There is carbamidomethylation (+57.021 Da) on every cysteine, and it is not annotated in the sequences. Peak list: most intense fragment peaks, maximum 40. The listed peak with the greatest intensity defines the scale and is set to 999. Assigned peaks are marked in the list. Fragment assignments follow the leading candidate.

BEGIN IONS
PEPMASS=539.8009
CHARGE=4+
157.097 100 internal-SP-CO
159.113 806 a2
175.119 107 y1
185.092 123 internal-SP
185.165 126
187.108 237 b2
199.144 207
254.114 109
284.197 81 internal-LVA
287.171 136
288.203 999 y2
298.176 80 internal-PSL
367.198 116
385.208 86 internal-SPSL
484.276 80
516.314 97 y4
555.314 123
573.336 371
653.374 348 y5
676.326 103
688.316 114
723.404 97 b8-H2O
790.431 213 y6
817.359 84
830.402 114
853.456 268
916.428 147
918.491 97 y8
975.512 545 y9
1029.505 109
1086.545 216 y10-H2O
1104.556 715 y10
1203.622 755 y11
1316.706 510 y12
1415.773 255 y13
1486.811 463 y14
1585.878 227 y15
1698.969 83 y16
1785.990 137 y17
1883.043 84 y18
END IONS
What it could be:
* SVSPSLVAVLVEGGAHHLDLR (prob. 0.99)
Modified residues: none
Calculated mass: 2155.1750 Da
Mass error: -0.2 ppm
Matched intensity: 77%
Bonds covered: 17 of 20
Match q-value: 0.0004
Source protein: Dipeptidyl peptidase 2 (NEMVEDRAFT_v1g84126, A7RK54)
Position in protein: 400-420
Taxon: Nematostella vectensis

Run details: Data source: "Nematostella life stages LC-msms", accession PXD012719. Source organism: Nematostella vectensis. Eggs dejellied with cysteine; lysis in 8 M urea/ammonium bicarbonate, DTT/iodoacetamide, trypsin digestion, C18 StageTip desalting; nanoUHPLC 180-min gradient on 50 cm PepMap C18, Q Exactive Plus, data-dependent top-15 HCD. Enzymatic digestion was performed using trypsin. Multiply charged fragments may be listed at their singly charged m/z, since the data were charge-deconvoluted.